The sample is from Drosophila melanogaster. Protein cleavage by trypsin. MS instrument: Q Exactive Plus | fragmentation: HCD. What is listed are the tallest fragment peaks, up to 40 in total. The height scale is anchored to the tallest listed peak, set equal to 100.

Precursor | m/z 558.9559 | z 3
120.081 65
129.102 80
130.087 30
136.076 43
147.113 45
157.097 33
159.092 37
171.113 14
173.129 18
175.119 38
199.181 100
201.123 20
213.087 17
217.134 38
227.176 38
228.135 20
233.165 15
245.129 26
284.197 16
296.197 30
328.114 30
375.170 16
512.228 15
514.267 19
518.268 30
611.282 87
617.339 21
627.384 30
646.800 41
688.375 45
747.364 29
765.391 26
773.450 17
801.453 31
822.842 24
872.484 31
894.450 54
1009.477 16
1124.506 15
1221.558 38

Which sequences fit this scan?
#1 ILGVAPDDPTALHC(+125.05)K [99%]

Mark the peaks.
y(1)-H2O+	129.102
y(1)-NH3+	130.087
y(1)+	147.113
a(2)+	199.181
b(2)+	227.176
int. GVA	228.135
b(3)+	284.197
int. PDD	328.114
y(2)+	375.170
y(3)+	512.228
y(10)++	611.282
y(11)++	646.800
y(7)+	894.450
y(8)+	1009.477
y(9)+	1124.506
y(10)+	1221.558
Likely interfering peptide: LSIIAVATGNR, charge 2, m/z 557.83; its peaks: y(1)+ 175.119, b(2)+ 201.123, y(5)+ 518.268, y(6)+ 617.339, y(7)+ 688.375, y(8)+ 801.453